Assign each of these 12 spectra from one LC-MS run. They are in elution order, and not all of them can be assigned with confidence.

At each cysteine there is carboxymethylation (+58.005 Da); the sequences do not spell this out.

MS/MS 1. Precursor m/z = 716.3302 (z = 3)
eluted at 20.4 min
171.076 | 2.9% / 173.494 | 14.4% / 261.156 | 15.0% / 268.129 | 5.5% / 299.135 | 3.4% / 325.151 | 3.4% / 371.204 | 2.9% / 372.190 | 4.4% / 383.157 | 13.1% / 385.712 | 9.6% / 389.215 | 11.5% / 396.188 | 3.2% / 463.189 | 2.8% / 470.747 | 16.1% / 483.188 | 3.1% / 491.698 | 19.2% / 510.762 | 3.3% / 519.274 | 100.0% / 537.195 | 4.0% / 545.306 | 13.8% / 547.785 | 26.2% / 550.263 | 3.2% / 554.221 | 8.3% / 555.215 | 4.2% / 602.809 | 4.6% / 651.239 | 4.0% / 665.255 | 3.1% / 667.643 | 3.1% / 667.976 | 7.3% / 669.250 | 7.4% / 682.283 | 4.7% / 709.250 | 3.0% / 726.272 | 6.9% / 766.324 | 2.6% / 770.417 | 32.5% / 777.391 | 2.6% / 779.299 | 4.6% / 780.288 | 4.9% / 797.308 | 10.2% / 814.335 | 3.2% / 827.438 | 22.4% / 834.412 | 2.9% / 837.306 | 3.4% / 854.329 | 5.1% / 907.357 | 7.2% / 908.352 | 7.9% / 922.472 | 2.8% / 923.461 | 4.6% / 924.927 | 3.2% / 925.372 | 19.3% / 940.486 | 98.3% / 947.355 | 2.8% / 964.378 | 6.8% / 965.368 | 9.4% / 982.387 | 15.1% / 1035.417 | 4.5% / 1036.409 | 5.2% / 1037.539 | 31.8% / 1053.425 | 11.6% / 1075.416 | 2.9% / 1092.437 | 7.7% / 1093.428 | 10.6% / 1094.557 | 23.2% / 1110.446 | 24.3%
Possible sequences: unknown
Neutral mass: 2145.969 Da

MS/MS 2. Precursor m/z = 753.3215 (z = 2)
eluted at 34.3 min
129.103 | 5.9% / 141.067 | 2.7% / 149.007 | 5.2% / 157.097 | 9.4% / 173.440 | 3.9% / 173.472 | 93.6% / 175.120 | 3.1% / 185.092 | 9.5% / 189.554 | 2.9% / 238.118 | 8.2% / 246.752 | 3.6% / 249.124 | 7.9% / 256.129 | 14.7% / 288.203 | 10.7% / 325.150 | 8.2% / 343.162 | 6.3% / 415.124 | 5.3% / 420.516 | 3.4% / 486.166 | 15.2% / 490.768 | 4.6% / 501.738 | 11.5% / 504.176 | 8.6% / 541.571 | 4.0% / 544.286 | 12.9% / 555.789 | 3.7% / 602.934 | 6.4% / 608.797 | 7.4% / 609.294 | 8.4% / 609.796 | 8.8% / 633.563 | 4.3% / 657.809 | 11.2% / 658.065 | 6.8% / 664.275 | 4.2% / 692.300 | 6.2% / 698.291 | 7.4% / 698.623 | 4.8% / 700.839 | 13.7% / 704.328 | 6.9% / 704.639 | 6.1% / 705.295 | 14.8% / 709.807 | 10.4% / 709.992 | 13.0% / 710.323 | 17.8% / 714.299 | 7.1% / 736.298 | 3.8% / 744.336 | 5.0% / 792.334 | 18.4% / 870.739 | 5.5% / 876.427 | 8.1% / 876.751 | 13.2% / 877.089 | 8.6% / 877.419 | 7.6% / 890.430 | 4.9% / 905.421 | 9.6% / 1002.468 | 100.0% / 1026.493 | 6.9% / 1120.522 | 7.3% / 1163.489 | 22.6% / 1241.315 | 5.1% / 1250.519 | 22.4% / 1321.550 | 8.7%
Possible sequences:
  SPASCPLSCPANSR [firm, 99%]
Neutral mass: 1504.628 Da
Fragment matches: a2 157.097 | y1 175.120 | b2 185.092 | b3-H2O 238.118 | b3 256.129 | b4-H2O 325.150 | b4 343.162 | b5-H2O 486.166 | y9++ 501.738 | b5 504.176 | y5 544.286 | y6 705.295 | y13++ 709.807 | y7 792.334 | y8 905.421 | y9 1002.468 | y10 1163.489 | y11 1250.519 | y12 1321.550

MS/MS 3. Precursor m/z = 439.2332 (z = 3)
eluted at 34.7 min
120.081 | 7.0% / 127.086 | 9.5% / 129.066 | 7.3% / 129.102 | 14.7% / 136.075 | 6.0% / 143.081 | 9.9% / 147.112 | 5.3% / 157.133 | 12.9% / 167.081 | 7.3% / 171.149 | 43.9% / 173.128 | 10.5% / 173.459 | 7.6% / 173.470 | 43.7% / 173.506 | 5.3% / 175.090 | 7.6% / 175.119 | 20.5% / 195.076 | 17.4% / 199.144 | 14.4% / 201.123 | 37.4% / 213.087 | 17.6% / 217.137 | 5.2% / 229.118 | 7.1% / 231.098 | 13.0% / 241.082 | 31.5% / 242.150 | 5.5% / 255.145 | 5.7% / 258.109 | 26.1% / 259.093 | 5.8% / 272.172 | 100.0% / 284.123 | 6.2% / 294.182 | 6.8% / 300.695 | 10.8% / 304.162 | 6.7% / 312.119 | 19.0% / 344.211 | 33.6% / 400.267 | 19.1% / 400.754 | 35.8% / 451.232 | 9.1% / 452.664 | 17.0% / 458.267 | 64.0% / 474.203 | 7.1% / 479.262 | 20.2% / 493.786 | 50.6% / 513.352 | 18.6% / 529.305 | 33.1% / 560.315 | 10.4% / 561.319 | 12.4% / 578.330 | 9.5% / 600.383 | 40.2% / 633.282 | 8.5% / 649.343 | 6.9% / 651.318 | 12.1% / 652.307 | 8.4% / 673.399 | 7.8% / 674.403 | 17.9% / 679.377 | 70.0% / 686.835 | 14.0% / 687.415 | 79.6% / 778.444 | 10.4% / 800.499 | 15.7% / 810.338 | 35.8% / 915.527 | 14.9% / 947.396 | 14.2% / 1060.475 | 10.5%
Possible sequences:
  EEAADLSSLKPR [firm, 99%]
Neutral mass: 1314.678 Da
Fragment matches: int AA 143.081 | int LS-CO 173.128 | y1 175.119 | int LS 201.123 | int DL 229.118 | a2 231.098 | b2-H2O 241.082 | y2-NH3 255.145 | int AAD 258.109 | b2 259.093 | y2 272.172 | y5++ 300.695 | b3-H2O 312.119 | y6++ 344.211 | y3 400.267 | y7++ 400.754 | y8++ 458.267 | y9++ 493.786 | y4 513.352 | y10++ 529.305 | y5 600.383 | y6 687.415 | y7 800.499 | y8 915.527

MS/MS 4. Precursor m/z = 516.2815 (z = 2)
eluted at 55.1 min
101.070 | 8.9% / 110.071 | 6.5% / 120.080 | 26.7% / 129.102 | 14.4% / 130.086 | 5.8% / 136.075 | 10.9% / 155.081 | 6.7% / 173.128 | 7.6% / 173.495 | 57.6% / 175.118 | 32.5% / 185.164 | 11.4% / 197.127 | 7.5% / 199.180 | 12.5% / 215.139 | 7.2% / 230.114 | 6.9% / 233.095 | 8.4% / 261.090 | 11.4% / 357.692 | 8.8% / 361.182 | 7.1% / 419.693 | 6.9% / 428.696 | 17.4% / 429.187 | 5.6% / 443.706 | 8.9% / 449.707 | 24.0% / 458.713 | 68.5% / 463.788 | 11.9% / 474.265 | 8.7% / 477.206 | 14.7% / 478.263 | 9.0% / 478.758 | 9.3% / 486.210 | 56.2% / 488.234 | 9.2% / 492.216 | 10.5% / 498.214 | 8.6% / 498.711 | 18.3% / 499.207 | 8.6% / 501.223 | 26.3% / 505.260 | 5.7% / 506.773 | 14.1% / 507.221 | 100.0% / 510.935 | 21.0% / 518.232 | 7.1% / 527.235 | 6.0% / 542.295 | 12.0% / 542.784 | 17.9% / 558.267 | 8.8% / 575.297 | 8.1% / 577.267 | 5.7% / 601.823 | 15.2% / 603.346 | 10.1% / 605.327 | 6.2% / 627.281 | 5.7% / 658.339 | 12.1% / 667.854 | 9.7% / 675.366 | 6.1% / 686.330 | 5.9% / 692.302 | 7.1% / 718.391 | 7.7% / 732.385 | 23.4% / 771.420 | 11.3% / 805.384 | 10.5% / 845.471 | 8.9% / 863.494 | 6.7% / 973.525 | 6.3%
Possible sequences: no peptide assigned
Neutral mass: 1030.548 Da

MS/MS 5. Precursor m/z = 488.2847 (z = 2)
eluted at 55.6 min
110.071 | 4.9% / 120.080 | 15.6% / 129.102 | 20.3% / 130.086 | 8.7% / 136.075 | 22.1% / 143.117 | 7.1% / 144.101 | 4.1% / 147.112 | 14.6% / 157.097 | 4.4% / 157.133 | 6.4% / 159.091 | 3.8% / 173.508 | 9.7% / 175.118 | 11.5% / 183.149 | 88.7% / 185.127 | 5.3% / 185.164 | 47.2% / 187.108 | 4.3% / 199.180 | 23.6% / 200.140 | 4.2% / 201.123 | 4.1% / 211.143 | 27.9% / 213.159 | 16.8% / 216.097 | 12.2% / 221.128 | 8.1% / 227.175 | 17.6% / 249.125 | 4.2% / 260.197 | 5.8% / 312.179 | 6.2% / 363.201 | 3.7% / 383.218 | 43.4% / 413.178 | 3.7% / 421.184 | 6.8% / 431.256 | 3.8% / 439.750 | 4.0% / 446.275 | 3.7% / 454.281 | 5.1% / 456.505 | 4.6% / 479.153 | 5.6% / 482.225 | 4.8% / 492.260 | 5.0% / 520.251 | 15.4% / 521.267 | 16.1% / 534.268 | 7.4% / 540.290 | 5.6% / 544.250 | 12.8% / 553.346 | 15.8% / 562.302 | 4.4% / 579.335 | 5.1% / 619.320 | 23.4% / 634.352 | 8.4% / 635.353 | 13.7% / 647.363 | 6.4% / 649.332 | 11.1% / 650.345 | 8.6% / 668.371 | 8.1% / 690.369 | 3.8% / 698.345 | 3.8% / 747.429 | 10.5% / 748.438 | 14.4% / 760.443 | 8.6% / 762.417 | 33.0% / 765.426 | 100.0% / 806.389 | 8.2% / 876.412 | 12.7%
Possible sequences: unidentified
Neutral mass: 974.555 Da

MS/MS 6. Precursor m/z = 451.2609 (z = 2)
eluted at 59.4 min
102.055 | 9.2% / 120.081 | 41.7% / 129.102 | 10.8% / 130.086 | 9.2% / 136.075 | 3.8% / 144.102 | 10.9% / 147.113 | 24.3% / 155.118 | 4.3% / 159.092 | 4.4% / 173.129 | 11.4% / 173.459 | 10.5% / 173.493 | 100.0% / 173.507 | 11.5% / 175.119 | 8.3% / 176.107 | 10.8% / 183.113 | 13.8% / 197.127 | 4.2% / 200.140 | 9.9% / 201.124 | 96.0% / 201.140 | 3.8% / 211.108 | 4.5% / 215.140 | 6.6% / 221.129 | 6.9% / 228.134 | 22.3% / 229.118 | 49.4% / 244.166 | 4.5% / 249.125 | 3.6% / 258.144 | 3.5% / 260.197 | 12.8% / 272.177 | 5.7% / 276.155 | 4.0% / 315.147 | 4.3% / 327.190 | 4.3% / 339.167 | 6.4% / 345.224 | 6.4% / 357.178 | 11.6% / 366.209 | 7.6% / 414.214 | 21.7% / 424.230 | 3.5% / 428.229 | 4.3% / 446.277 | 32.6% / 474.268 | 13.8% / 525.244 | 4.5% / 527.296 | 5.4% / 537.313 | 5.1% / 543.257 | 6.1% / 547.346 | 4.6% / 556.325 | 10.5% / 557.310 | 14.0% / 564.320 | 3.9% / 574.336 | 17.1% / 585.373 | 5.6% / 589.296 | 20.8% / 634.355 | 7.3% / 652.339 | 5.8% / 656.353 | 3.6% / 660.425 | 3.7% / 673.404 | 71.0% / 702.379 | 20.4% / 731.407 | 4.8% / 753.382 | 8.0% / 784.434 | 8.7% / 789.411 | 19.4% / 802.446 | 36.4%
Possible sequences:
  VEVQWLK [firm, 99%]
Neutral mass: 900.507 Da
Fragment matches: immonium E 102.055 | y1-H2O 129.102 | y1-NH3 130.086 | y1 147.113 | immonium W 159.092 | int VQ-CO 200.140 | a2 201.124 | b2-H2O 211.108 | int VQ 228.134 | b2 229.118 | y2 260.197 | int QW 315.147 | int EVQ-H2O 339.167 | int EVQ 357.178 | int VQW 414.214 | int QWL 428.229 | y3 446.277 | int VQWL 527.296 | int EVQW 543.257 | y4-H2O 556.325 | y4-NH3 557.310 | y4 574.336 | y5 673.404 | y6-H2O 784.434 | y6 802.446

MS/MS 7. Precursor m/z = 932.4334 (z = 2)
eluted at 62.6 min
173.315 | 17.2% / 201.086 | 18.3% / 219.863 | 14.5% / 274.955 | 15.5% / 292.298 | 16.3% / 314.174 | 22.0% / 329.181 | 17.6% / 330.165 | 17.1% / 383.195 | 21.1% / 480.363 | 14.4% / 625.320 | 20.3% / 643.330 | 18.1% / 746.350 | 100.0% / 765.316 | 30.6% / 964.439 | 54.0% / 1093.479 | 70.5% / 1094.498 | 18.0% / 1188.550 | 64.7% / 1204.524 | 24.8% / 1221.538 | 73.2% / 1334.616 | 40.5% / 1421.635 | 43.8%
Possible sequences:
  AELESLQESESWQEAK [good, 90%]
Neutral mass: 1862.852 Da
Fragment matches: b2 201.086 | b3 314.174 | y3-H2O 329.181 | y3-NH3 330.165 | b6-H2O 625.320 | b6 643.330 | y8 964.439 | y9 1093.479 | y10-NH3 1204.524 | y10 1221.538 | y11 1334.616 | y12 1421.635

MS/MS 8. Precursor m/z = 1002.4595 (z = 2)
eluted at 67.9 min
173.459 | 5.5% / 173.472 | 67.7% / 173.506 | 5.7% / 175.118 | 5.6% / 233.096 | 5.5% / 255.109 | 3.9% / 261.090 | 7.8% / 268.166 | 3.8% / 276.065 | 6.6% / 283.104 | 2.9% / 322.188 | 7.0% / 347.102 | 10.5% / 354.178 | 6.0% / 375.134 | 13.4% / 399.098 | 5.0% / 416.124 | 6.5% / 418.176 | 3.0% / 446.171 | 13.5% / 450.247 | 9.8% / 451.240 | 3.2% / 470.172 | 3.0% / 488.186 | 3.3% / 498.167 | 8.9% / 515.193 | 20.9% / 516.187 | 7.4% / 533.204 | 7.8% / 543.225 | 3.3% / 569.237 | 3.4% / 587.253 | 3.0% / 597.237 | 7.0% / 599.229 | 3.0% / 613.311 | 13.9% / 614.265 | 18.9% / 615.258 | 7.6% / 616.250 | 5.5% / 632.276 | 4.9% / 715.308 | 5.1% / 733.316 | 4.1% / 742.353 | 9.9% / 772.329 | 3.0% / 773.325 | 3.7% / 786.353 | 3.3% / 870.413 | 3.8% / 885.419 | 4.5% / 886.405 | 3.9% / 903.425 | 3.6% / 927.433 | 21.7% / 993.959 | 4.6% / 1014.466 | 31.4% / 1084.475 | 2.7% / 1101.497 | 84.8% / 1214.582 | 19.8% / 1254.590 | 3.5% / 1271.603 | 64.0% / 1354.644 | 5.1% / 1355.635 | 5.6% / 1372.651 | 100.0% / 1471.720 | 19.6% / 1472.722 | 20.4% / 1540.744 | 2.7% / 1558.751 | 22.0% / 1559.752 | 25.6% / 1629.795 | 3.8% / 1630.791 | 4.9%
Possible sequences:
  VCNASVTGLSSGQEYQFR [firm, 99%]
Neutral mass: 2002.904 Da
Fragment matches: y1 175.118 | a2 233.096 | b2 261.090 | int CN 276.065 | y2 322.188 | int CNA 347.102 | b3 375.134 | a4 418.176 | b4 446.171 | y3 450.247 | b5-H2O 515.193 | b5 533.204 | y4 613.311 | b6-H2O 614.265 | b6 632.276 | b7-H2O 715.308 | b7 733.316 | y5 742.353 | b8-H2O 772.329 | y6 870.413 | b9-H2O 885.419 | b9-NH3 886.405 | b9 903.425 | y7 927.433 | y8 1014.466 | y9-NH3 1084.475 | y9 1101.497 | y10 1214.582 | y11 1271.603 | y12-H2O 1354.644 | y12-NH3 1355.635 | y12 1372.651 | y13 1471.720 | y13 M+1 1472.722 | y14-H2O 1540.744 | y14 1558.751 | y14 M+1 1559.752 | y15 1629.795 | y15 M+1 1630.791

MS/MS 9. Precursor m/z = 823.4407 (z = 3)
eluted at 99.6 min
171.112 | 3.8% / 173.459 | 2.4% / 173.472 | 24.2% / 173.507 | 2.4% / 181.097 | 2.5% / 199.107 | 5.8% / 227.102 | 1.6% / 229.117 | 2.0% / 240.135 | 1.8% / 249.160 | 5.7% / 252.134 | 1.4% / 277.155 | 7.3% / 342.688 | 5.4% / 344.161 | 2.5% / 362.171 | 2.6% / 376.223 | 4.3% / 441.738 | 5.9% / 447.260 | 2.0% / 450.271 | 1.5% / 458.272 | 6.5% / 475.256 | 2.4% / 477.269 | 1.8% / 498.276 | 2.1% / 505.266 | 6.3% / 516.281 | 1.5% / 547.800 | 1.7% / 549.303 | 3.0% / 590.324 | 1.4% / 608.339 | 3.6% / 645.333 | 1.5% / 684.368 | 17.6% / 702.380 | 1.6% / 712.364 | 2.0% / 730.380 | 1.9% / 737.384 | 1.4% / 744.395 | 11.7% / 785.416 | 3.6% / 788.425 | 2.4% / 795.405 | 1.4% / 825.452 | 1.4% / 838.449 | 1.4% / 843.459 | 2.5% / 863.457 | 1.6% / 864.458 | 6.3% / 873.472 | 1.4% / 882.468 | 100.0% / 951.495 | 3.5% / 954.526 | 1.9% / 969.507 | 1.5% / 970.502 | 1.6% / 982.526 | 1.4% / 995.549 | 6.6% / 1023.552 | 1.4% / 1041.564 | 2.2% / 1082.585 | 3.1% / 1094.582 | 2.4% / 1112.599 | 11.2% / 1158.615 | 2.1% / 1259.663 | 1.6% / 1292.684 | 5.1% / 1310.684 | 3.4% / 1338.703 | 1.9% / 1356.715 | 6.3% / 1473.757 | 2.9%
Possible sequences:
  LYVEPAAPLSAPTYIPTPEPVSR [firm, 99%]
Neutral mass: 2467.300 Da
Fragment matches: int PT-CO 171.112 | int PT-H2O 181.097 | int PT 199.107 | int EP 227.102 | int VE 229.117 | int PAA 240.135 | a2 249.160 | b2 277.155 | y6++ 342.688 | int PTY-H2O 344.161 | int PTY 362.171 | b3 376.223 | y8++ 441.738 | int PAAPL 450.271 | y4 458.272 | int PTYI 475.256 | a4 477.269 | y9++ 498.276 | b4 505.266 | y6 684.368 | b7 744.395 | y7 785.416 | y8-H2O 864.458 | y8 882.468 | b9 954.526 | y19++ 982.526 | y9 995.549 | b10-H2O 1023.552 | b10 1041.564 | b11-H2O 1094.582 | b11 1112.599 | y10 1158.615 | y11 1259.663 | b13-H2O 1292.684 | y12-H2O 1338.703 | y12 1356.715 | b14 1473.757

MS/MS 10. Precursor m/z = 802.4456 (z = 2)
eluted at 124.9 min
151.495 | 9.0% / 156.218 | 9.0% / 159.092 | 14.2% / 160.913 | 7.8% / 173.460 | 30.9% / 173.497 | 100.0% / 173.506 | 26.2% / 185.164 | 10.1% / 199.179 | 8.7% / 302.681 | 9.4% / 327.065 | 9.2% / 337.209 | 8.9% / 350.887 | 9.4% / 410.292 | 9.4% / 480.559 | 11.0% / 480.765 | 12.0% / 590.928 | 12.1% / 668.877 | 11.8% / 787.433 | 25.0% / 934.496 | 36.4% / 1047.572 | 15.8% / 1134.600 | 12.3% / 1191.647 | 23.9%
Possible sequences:
  LLWGSLFGGGLVEGAK [good, 90%]
Neutral mass: 1602.877 Da
Fragment matches: immonium W 159.092 | a2 199.179 | y9 787.433 | y10 934.496 | y11 1047.572 | y12 1134.600 | y13 1191.647

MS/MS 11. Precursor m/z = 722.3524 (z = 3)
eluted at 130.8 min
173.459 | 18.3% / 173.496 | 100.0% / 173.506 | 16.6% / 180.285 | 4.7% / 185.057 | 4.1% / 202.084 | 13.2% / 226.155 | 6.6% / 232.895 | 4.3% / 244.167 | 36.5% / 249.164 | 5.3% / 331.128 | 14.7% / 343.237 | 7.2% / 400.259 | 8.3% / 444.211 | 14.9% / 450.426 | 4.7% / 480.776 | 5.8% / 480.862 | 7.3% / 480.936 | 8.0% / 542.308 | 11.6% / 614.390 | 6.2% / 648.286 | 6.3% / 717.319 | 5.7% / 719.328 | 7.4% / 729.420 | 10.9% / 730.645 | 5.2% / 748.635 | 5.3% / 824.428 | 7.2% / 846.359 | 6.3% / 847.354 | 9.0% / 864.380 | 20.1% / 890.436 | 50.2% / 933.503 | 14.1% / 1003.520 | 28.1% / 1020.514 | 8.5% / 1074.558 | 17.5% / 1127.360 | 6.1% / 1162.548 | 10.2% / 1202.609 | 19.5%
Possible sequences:
  NSEIYQEVQAICDTLGVPK [firm, 99%]
Neutral mass: 2164.035 Da
Fragment matches: b2-NH3 185.057 | b2 202.084 | y2-H2O 226.155 | y2 244.167 | b3 331.128 | y3 343.237 | y4 400.259 | b4 444.211 | y6 614.390 | b6-H2O 717.319 | y7 729.420 | b7-NH3 847.354 | b7 864.380 | y8 890.436 | y9 1003.520 | y10 1074.558 | b10 1162.548 | y11 1202.609

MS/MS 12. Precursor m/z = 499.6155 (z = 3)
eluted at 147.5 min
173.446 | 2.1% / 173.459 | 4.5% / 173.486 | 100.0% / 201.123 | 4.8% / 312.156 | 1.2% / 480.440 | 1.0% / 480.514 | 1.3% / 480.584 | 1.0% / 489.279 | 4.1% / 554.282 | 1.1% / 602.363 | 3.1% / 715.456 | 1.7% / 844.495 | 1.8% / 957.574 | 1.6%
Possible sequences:
  DLPDVLELISQVR [good, 90%]
Neutral mass: 1495.825 Da
Fragment matches: a2 201.123 | y4 489.279 | y5 602.363 | y7 844.495 | y8 957.574

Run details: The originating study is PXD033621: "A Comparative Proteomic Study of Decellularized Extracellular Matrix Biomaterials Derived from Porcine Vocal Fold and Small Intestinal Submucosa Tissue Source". Sample origin: Sus scrofa. Recorded for this sample: material: vocal fold; treatment: decellularized. The digest was prepared with trypsin. MS instrument: Orbitrap Fusion.